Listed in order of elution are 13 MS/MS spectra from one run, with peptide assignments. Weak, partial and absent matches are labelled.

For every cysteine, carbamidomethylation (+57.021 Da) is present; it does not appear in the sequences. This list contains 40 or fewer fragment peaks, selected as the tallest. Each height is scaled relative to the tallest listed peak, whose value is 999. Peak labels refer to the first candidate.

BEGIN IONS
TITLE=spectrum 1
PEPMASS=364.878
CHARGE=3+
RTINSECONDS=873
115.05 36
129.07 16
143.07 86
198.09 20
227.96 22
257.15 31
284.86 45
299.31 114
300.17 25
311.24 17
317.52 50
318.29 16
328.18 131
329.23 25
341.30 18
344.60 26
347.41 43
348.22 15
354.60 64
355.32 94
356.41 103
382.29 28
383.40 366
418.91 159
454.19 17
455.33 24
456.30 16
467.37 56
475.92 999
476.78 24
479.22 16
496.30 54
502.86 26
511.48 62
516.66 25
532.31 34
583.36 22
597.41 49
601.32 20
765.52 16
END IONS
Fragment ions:
mz,ion
597.41,y6
299.31,y6++
765.52,y8 +PA
383.40,y8++
418.91,y9++ +A
475.92,y10++ +N
511.48,y11++ +A
143.07,b2 +AA
257.15,b3 +N
328.18,b4 +A
496.30,b6 +PA
355.32,y3-NH3
115.05,a2
Sequence: AANAPAPGAKPK
Probability correct: 0.90
PTMs: none | Protein: Membrane protein insertase YidC (yidC, P9WIT5)

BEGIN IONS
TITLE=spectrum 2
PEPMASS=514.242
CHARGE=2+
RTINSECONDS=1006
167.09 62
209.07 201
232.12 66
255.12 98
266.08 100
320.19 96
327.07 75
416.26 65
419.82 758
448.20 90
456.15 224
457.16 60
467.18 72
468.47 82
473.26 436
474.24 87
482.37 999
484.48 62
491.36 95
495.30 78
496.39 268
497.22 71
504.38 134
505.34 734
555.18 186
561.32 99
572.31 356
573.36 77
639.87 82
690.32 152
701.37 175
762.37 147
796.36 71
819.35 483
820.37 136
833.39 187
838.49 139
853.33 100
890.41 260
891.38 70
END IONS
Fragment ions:
mz,ion
416.26,y4
209.07,y4++
473.26,y5 +G
572.31,y6 +V
701.37,y7 +E
838.49,y8 +H
419.82,y8++
327.07,b2 +(ac)-M(ox)H
456.15,b3 +E
555.18,b4 +V
853.33,b8
505.34,precursor-H2O++
457.16,b3 M+1
474.24,y5 M+1
573.36,y6 M+1
Sequence: (ac)-M(ox)HEVGGPSR
Probability correct: 0.90
PTMs: acetylation on the N-terminus and oxidation on M1

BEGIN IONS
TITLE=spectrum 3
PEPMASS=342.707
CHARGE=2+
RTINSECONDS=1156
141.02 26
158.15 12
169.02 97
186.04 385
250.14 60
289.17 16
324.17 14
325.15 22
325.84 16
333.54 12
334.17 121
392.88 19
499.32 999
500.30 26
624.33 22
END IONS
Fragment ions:
mz,ion
289.17,y3 +AAK
499.32,y5 +PL
250.14,y5++
186.04,b2 +AN
169.02,b2-NH3
500.30,y5 M+1
Sequence: ANPLAAK
Probability correct: 0.90
PTMs: none | Protein: Putative phthiocerol dimycocerosate transporter LppX (lppX, P9WK65)

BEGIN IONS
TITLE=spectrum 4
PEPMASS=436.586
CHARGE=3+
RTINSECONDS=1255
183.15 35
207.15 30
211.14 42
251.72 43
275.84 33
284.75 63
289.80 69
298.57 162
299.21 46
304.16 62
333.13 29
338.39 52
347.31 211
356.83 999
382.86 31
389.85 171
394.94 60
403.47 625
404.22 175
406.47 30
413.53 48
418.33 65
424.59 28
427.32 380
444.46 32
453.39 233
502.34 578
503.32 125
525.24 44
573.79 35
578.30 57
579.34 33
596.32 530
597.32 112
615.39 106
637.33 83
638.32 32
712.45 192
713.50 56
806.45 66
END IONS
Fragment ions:
mz,ion
304.16,y2 +ER
502.34,y4 +VV
251.72,y4++
615.39,y5 +I
712.45,y6 +P
356.83,y6++
406.47,y7++ +V
596.32,b6
298.57,b6++
347.31,b7++ +P
806.45,b8 +I
453.39,b9++ +V
578.30,b6-H2O
403.47,b8++ or y3
503.32,y4 M+1
597.32,b6 M+1
713.50,y6 M+1
Sequence: KSHGSVPIVVER
Probability correct: 0.99
PTMs: none | Protein: Zinc metalloprotease Rip1 (rip1, P9WHS3)

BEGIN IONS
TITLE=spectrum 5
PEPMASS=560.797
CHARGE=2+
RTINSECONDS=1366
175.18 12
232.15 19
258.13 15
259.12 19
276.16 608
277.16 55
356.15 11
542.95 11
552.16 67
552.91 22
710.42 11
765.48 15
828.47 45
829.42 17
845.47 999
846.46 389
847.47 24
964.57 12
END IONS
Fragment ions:
mz,ion
175.18,y1 +R
276.16,y2 +T
845.47,b8
828.47,b8-NH3
829.42,b8-NH3 M+1
846.46,b8 M+1
Sequence: RGGIQFADTR
Probability correct: 0.90
PTMs: none | Protein: Proteasome subunit alpha (prcA, P9WHU1)

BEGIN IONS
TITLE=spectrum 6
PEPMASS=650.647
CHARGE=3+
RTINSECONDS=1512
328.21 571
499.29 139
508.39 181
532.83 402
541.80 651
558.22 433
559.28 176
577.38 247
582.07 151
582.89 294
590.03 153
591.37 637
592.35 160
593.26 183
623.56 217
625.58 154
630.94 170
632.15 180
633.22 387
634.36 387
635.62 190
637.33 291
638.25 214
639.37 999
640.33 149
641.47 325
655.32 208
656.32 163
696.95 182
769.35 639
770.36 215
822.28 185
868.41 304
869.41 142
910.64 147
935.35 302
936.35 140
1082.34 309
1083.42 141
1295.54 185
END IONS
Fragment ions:
mz,ion
558.22,y5
655.32,y6 +P
328.21,y6++
769.35,y7 +N
868.41,y8 +V
508.39,y9++ +M(ox)
593.26,b4
822.28,b7 +GTA
935.35,b8 +I
1082.34,b9 +M(ox)
541.80,b9++
591.37,b10++ +V
1295.54,b11 +N
696.95,b12++ +P
637.33,y6-H2O
499.29,y9-H2O++
632.15,b5-H2O
532.83,b9-H2O++
639.37,b11-H2O++
559.28,y5 M+1
770.36,y7 M+1
869.41,y8 M+1
936.35,b8 M+1
1083.42,b9 M+1
Sequence: YHEYGTAIM(ox)VNPPGTQR
Probability correct: 0.90
PTMs: oxidation on M9

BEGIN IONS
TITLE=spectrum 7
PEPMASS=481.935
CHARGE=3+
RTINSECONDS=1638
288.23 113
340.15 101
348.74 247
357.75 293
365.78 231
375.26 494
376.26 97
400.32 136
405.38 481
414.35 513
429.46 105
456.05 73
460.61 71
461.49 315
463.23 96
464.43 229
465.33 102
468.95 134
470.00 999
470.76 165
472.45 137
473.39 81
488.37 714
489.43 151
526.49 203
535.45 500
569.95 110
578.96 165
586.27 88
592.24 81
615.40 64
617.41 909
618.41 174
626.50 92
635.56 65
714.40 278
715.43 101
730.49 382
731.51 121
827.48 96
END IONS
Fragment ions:
mz,ion
288.23,y2 +IR
375.26,y3 +S
488.37,y4 +L
617.41,y5 +E
730.49,y6 +L
365.78,y6++
586.27,b6
714.40,b7 +Q
357.75,b7++
827.48,b8 +L
414.35,b8++
535.45,b10++ +EL
578.96,b11++ +S
635.56,b12++ +I
348.74,b7-H2O++
405.38,b8-H2O++
470.00,b9-H2O++
526.49,b10-H2O++
569.95,b11-H2O++
626.50,b12-H2O++
376.26,y3 M+1
489.43,y4 M+1
618.41,y5 M+1
715.43,b7 M+1
731.51,y6 M+1
Sequence: VRDGGTQLELSIR
Probability correct: 0.99
PTMs: none

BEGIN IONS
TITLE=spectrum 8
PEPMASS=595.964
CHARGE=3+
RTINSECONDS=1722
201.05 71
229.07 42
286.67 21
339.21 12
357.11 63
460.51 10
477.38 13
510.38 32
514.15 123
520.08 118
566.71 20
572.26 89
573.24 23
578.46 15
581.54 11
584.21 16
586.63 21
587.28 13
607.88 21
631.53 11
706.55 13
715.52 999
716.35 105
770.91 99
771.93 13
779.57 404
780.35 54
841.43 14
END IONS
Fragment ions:
mz,ion
572.26,y5
286.67,y5++
510.38,y9++
715.52,y13++
779.57,y14++ +Q
520.08,y14+++
357.11,b3 +DIQ
607.88,b11++
770.91,b14++ +PDN
514.15,y14-H2O+++
201.05,a2
573.24,y5 M+1
Sequence: DIQPAELGKDFPDNAR
Probability correct: 0.90
PTMs: none

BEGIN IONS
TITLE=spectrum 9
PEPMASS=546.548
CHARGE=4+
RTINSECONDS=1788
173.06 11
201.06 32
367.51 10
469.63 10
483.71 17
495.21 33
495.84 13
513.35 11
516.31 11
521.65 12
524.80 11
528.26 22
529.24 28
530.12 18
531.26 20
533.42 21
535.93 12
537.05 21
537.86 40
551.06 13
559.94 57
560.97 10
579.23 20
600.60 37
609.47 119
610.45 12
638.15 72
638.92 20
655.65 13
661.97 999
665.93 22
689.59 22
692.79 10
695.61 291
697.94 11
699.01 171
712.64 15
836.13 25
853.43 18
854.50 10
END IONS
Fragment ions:
mz,ion
559.94,y9++
609.47,y10++ +V
665.93,y11++ +L
836.13,y14++ +PNE
638.15,y16+++ +LK
661.97,y17+++ +A
695.61,y18+++ +T
201.06,b2 +VT
533.42,b10++
Sequence: VTALKPNELVEWSHPLGHR
Probability correct: 0.99
PTMs: none | Protein: Uncharacterized protein Rv0088 (Rv0088, P9WM73)

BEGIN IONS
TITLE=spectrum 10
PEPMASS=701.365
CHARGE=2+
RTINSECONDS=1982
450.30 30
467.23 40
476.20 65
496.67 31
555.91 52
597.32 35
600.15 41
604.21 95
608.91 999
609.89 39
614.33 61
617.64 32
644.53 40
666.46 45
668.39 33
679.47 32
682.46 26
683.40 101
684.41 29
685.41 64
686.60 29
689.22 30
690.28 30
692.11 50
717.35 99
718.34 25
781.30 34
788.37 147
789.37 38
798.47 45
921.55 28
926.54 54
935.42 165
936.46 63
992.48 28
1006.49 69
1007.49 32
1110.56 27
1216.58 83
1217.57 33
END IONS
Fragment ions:
mz,ion
476.20,y4
604.21,y5 +Q
717.35,y6 +L
788.37,y7 +A
935.42,y8 +F
1006.49,y9 +A
1216.58,y11 +PL
608.91,y11++
467.23,b5
614.33,b6 +F
685.41,b7 +A
798.47,b8 +L
926.54,b9 +Q
450.30,b5-NH3
597.32,b6-NH3
668.39,b7-NH3
686.60,b7 M+1
718.34,y6 M+1
789.37,y7 M+1
936.46,y8 M+1
1007.49,y9 M+1
1217.57,y11 M+1
Sequence: NAPLAFALQDADR
Probability correct: 0.99
PTMs: none | Protein: 2-succinyl-5-enolpyruvyl-6-hydroxy-3-cyclohexene-1-carboxylate synthase (menD, P9WK11)

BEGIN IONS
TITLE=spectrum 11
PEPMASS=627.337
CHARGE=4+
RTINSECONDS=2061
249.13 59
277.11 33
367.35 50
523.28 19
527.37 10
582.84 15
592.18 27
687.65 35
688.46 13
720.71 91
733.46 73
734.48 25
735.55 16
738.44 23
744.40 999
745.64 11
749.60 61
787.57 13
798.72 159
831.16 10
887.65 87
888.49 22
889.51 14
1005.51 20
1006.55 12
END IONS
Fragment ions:
mz,ion
733.46,y7
367.35,y7++
687.65,y18+++
720.71,y19+++ +V
744.40,y20+++ +A
798.72,y21+++ +Y
277.11,b2 +LY
887.65,b15++
592.18,b15+++
249.13,a2
734.48,y7 M+1
Sequence: LYAVELEHYEKLEGVPLTFAGK
Probability correct: 0.90
PTMs: none | Protein: Proteasome subunit beta (prcB, P9WHT9)

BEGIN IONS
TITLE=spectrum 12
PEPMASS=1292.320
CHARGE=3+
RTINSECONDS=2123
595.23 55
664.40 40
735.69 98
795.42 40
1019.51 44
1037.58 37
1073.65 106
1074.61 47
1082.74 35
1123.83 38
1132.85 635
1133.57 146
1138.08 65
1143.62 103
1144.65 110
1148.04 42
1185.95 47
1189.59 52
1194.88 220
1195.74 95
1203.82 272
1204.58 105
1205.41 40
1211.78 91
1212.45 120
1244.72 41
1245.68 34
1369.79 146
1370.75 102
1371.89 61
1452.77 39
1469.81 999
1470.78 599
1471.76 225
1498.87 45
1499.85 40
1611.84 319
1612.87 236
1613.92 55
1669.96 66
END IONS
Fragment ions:
mz,ion
1143.62,y10
1244.72,y11 +T
1469.81,y13 +PQ
735.69,y13++
1669.96,y15 +SI
1132.85,y21++
1211.78,y33+++
1369.79,b12
1498.87,b13 +E
1611.84,b14 +L
1203.82,b22++
1452.77,y13-NH3
1123.83,y21-H2O++
1138.08,b21-H2O++
1194.88,b22-H2O++
1245.68,y11 M+1
1370.75,b12 M+1
1470.78,y13 M+1
1499.85,b13 M+1
1612.87,b14 M+1
Sequence: IEPQAPVDKDLYELPPEEAASIPQTPTQLSDVIDR
Probability correct: 0.60

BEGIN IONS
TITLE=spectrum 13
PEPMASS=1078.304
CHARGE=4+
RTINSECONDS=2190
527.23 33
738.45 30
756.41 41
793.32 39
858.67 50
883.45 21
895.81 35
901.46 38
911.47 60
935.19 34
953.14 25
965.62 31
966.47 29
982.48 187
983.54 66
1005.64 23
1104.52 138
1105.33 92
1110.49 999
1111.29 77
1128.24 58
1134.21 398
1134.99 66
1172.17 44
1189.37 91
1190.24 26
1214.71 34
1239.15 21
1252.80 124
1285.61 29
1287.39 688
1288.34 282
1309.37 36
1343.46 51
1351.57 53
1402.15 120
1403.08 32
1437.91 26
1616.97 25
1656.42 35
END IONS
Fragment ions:
mz,ion
1189.37,y21++
793.32,y21+++
1287.39,y23++ +PV
858.67,y23+++
1402.15,y25++ +TQ
1110.49,y30+++
1134.21,y31+++ +A
1252.80,y34+++ +NQI
911.47,b9
982.48,b10 +A
883.45,a9
1104.52,y30-H2O+++ or y30-NH3+++
983.54,b10 M+1
Sequence: VSAQAVNQIAPPFNATQPVPATVWIQETGDHQLAQAQLDR
Probability correct: 0.90
PTMs: none | Protein: Lipoarabinomannan carrier protein LprG (lprG, P9WK45)

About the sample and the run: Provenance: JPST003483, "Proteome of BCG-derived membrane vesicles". Derived from Mycobacterium tuberculosis variant bovis BCG. The sample: strain: BCG; material: membrane vesicles; extract: SDS-PAGE in-gel tryptic digest. Protein digestion was performed with trypsin. Data acquired on LTQ Orbitrap Velos Pro. Fragment m/z values are accurate only to about 0.5.